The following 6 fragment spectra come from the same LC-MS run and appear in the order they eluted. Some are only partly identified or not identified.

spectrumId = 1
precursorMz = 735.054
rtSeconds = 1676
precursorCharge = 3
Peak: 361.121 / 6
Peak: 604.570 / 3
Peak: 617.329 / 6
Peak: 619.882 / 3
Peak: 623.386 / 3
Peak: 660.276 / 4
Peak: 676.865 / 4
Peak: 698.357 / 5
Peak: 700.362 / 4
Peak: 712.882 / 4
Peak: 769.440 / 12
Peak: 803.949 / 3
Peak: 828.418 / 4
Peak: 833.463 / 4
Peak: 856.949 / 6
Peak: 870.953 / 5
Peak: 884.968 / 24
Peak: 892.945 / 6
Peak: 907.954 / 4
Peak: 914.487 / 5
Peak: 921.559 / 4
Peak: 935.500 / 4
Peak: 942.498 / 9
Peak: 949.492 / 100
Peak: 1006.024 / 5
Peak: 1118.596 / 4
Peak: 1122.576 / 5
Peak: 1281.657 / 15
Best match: IGSSSGKPTKPVVIADC[Propionamide]GEISS
Chance of being right: 0.35
Also possible: none in contention
Fragment matches: [(361.121, "ADC[Propionamide] internal"), (617.329, "b7"), (769.440, "b16²⁺"), (884.968, "b18²⁺"), (949.492, "b19²⁺"), (1006.024, "b20²⁺")]

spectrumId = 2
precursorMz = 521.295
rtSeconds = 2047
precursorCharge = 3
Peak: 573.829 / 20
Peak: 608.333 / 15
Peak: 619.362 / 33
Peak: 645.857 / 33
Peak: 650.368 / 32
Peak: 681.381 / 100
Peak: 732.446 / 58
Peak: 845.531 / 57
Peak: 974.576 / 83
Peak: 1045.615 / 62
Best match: SIAGSTAEILC[Carbamidomethyl]GLK[Methyl]K
Chance of being right: 0.80
Also possible: SIAGSTAEILC[Carbamidomethyl]GLKK[Methyl] (0.05)
Localization is not certain.
Fragment matches (first sequence): [(573.829, "y10²⁺"), (619.362, "y5"), (645.857, "y12²⁺"), (681.381, "y13²⁺"), (732.446, "y6"), (845.531, "y7"), (974.576, "y8"), (1045.615, "y9")]

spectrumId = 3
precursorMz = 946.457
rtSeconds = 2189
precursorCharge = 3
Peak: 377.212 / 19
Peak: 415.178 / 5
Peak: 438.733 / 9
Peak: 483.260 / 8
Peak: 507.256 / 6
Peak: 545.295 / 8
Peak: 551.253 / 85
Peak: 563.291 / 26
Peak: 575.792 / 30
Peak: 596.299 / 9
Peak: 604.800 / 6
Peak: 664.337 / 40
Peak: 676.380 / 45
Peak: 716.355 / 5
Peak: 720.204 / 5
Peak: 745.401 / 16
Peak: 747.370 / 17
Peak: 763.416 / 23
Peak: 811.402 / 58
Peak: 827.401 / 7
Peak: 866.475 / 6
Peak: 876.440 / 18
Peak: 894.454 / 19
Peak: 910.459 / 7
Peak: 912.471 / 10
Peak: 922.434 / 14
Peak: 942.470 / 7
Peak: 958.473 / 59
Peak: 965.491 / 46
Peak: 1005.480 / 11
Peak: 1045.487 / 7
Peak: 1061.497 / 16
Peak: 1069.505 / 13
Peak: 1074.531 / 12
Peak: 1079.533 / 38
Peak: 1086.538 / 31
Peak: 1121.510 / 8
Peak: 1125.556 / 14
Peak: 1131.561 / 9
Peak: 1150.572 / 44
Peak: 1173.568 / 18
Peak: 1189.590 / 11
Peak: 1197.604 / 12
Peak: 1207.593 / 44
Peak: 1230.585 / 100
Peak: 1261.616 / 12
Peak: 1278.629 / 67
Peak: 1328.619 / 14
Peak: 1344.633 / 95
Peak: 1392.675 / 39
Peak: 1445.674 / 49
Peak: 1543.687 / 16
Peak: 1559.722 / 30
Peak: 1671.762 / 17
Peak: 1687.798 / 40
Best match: HTGPGILSMANAGANTNGSQFFIC[Carbamidomethyl]TE[Methyl]K
Chance of being right: 0.80
Also possible: HTGPGILSMANAGANTNGSQFFIC[Carbamidomethyl]TEK[Methyl] (0.05)
Localization is not certain.
Fragment matches (first sequence): [(551.253, "y4"), (563.291, "b6"), (575.792, "b12²⁺"), (664.337, "y5"), (676.380, "b7"), (745.401, "b8-H2O"), (747.370, "b16²⁺"), (763.416, "b8"), (811.402, "y6"), (876.440, "b9-H2O"), (894.454, "b9"), (958.473, "y7"), (965.491, "b10"), (1069.505, "y8-NH3"), (1079.533, "b11"), (1086.538, "y8"), (1150.572, "b12"), (1173.568, "y9"), (1189.590, "b13-H2O"), (1207.593, "b13"), (1230.585, "y10"), (1261.616, "b14-NH3"), (1278.629, "b14"), (1344.633, "y11"), (1392.675, "b15"), (1445.674, "y12"), (1559.722, "y13"), (1687.798, "y15")]

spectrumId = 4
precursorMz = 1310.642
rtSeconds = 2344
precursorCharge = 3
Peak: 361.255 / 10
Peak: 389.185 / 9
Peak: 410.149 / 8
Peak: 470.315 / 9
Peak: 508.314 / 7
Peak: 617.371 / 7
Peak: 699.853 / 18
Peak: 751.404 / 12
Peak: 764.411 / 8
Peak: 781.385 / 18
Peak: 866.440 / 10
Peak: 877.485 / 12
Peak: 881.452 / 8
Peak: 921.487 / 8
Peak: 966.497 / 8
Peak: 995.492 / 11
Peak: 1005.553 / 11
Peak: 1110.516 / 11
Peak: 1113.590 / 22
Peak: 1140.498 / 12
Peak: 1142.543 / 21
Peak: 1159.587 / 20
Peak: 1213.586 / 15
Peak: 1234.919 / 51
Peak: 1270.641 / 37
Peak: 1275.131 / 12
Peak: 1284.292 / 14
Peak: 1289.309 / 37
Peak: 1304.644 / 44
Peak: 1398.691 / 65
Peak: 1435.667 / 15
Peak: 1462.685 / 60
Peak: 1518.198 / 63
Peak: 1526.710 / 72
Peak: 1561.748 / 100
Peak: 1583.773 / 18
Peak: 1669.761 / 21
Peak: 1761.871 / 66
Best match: IIKDFM[Oxidation]IQGGDFTEGNGTGGISIYGAKFEDENFTLK as its M+1 isotope
Chance of being right: 0.85
Also possible: none in contention
Modifications: oxidation on M6
Residues whose order the peaks leave open: K3-F5, G9-E14, G15-G19, G20-I21, S22-I23, G25-A26, E31-N32, F33-K36
Fragment matches: [(389.185, "M[Oxidation]IQ internal"), (508.314, "y4"), (617.371, "b5"), (699.853, "y12²⁺"), (751.404, "y6"), (764.411, "b6"), (781.385, "y13²⁺"), (866.440, "y7"), (877.485, "b7"), (881.452, "y15²⁺"), (966.497, "y17²⁺"), (995.492, "y8"), (1005.553, "b8"), (1142.543, "y9"), (1159.587, "y22²⁺"), (1234.919, "y34³⁺"), (1270.641, "y10"), (1304.644, "parent-NH3³⁺"), (1398.691, "y12"), (1462.685, "y28²⁺"), (1518.198, "y29-NH3²⁺"), (1526.710, "y29²⁺"), (1561.748, "y13"), (1761.871, "y15")]

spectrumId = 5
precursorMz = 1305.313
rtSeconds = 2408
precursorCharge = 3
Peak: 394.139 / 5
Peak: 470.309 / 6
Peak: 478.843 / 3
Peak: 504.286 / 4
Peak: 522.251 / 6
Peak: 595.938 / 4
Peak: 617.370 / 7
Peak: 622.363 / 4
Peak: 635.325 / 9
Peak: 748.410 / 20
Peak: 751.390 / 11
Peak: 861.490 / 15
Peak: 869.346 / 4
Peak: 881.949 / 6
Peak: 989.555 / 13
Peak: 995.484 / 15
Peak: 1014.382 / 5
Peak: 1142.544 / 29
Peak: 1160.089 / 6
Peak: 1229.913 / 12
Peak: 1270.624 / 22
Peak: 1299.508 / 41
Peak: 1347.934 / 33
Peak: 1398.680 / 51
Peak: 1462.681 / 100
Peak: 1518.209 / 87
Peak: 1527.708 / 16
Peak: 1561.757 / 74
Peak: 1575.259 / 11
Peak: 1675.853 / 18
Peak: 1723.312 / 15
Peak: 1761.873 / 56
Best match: IIKDFMIQGGDFTEGNGTGGISIYGAKFEDENFTLK as its M+1 isotope
Chance of being right: 0.90
Also possible: none in contention
Modifications: none
Residues whose order the peaks leave open: I1-F5, G9-I21, S22-I23, G25-A26, E29-D30, N32-K36
Fragment matches: [(504.286, "IKDF internal"), (617.370, "b5"), (622.363, "y5"), (748.410, "b6"), (751.390, "y6"), (861.490, "b7"), (989.555, "b8"), (995.484, "y8"), (1142.544, "y9"), (1270.624, "y10"), (1398.680, "y12"), (1462.681, "y28²⁺"), (1518.209, "y29-NH3²⁺"), (1561.757, "y13"), (1761.873, "y15")]

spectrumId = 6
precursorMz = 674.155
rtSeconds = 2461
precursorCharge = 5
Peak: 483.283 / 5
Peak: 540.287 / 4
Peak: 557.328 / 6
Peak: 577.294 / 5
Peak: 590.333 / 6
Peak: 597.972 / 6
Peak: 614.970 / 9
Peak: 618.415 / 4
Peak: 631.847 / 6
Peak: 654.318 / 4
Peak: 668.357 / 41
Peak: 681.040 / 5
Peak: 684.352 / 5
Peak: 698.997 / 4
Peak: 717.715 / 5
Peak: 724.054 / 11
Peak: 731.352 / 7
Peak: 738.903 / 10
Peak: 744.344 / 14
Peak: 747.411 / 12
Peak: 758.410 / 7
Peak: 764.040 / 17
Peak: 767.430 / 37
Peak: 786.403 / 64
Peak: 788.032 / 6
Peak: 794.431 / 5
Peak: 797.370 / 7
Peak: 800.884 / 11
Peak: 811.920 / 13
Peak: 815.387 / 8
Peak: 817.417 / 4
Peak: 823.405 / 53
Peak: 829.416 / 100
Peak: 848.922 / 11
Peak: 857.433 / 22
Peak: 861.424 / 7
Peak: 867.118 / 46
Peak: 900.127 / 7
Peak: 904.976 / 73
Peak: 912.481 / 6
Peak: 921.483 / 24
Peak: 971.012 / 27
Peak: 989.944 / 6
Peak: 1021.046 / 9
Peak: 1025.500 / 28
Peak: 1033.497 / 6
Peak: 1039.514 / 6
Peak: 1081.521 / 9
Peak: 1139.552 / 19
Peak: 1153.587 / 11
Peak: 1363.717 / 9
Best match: HVVFGQVIEGMEVVKLIEEQETDRGDRPR as its M+1 isotope
Chance of being right: 0.90
Also possible: none in contention
Modifications: none
Residues whose order the peaks leave open: H1-G5, G10-V13, E18-R29
Fragment matches: [(540.287, "b5"), (668.357, "b6"), (744.344, "y12²⁺"), (767.430, "b7"), (786.403, "y20³⁺"), (800.884, "y13²⁺"), (829.416, "y21³⁺"), (848.922, "y14-NH3²⁺"), (857.433, "y14²⁺"), (867.118, "y22³⁺"), (900.127, "y23³⁺"), (912.481, "y15-H2O²⁺"), (921.483, "y15²⁺"), (971.012, "y16²⁺")]

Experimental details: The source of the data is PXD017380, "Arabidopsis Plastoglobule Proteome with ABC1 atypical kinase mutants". Derived from Arabidopsis thaliana. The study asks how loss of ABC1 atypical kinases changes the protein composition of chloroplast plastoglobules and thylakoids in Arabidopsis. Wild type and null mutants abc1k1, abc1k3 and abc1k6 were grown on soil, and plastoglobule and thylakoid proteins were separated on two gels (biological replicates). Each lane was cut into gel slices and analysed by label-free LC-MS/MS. Conditions of this sample: strain: Col-0; time: 2.5 weeks growth; medium: soil, 16 hour photoperiod. Cleaved with trypsin. Run on Q Exactive.